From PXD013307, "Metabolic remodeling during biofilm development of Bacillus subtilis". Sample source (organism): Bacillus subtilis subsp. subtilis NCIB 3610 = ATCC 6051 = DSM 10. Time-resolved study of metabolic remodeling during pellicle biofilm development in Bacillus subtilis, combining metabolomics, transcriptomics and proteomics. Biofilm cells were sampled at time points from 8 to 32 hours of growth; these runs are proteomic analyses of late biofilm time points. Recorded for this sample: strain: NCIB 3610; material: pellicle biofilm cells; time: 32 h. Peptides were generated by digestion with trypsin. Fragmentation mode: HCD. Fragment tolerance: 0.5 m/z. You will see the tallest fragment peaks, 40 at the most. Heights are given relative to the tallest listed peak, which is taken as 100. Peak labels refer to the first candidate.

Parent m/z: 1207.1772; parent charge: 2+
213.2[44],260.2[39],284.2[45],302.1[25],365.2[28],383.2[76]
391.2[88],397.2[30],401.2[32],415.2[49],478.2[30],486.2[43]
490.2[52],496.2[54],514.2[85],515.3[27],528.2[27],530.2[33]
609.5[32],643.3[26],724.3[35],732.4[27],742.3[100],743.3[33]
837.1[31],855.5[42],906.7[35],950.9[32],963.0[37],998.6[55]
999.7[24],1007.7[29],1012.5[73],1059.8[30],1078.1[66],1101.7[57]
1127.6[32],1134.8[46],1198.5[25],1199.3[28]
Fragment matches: b2 at 213.2, y2 at 260.2, b4-H2O at 383.2, y3 at 391.2, b4 at 401.2, y4 at 490.2, b5-H2O at 496.2, b5 at 514.2, b5 isotope at 515.3, y6 at 732.4, b7 at 742.3, b7 isotope at 743.3, b8 at 855.5, y8 at 998.6, y8 isotope at 999.7, b10 at 1059.8
Best candidate: VLSTLLDIFGVEKHEELVMLK, probability 99%
Chemical formula: C111H185N25O32S
Error: +2.5 ppm
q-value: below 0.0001
Species: Bacillus subtilis